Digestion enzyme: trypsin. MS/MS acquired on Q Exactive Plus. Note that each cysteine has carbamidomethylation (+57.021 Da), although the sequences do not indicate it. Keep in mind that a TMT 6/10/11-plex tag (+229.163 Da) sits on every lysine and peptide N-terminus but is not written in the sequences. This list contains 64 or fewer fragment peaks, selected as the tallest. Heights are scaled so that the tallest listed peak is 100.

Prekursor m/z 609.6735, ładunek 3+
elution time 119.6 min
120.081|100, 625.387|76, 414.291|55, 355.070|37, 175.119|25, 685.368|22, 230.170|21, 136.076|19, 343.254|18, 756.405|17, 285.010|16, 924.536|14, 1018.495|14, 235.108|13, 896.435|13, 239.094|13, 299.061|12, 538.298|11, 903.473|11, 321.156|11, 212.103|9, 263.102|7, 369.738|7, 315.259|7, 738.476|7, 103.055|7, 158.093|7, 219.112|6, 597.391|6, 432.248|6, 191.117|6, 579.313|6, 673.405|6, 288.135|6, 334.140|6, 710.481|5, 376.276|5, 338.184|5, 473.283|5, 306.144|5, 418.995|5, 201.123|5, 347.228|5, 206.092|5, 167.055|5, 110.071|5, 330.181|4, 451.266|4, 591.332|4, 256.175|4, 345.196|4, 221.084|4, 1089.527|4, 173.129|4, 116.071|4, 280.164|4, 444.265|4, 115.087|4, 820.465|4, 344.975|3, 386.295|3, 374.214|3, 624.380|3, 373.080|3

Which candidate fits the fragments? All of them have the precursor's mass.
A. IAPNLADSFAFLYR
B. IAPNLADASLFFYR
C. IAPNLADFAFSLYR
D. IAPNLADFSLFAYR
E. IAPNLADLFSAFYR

Option C. How many b and y ions does each candidate match? 11 for A, 10 for B, 14 for C, 11 for D and 10 for E.

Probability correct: 99%
Peak labels: 120.081 (immonium F), 136.076 (immonium Y), 158.093 (y1-NH3+), 173.129 (int. SL-CO), 175.119 (y1+), 191.117 (int. FA-CO), 201.123 (int. SL), 212.103 (int. PN), 219.112 (int. FA), 230.170 (intact tag), 235.108 (int. FS), 263.102 (int. DF), 288.135 (int. AFS-H2O), 306.144 (int. AFS), 315.259 (a1+), 321.156 (y2-NH3+), 334.140 (int. ADF), 338.184 (y2+), 343.254 (b1+), 386.295 (a2+), 414.291 (b2+), 451.266 (y3+), 538.298 (y4+), 597.391 (a4+), 625.387 (b4+), 685.368 (y5+), 710.481 (a5+), 738.476 (b5+), 756.405 (y6+), 903.473 (y7+), 924.536 (b7+), 1018.495 (y8+), 1089.527 (y9+)